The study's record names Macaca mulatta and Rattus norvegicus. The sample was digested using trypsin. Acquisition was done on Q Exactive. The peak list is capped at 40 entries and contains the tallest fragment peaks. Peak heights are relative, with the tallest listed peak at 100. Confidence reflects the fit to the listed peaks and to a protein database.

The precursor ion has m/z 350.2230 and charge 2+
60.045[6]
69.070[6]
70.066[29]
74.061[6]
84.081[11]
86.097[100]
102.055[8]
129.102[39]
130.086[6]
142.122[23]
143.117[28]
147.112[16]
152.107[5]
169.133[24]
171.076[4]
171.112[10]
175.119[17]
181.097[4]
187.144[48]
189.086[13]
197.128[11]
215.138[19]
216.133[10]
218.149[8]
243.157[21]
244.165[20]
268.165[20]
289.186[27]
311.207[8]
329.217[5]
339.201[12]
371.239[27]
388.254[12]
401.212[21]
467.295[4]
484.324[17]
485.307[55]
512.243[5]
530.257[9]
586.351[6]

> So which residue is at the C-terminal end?
K (lysine).

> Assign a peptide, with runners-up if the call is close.
ITPVAAK
Est. probability: 99%
Other possibilities: none found

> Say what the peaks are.
immonium P = 70.066 | immonium T = 74.061 | immonium K-NH3 = 84.081 | immonium L/I = 86.097 | y1-H2O = 129.102 | y1-NH3 = 130.086 | internal VA-CO = 143.117 | y1 = 147.112 | internal VA = 171.112 | a2 = 187.144 | b2-H2O = 197.128 | b2 = 215.138 | y2 = 218.149 | y5 2+ = 243.157 | internal PVA = 268.165 | y3 = 289.186 | internal PVAA = 339.201 | y4 = 388.254 | y5 = 485.307 | y6 = 586.351

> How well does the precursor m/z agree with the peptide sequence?
By calculation the m/z is 350.2236, which means an error of -1.8 ppm.

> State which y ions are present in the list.
y1, y2, y3, y4, y5 and y6.

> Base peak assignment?
At m/z 86.097 the ion is immonium L/I, which denotes the immonium ion of leucine or isoleucine.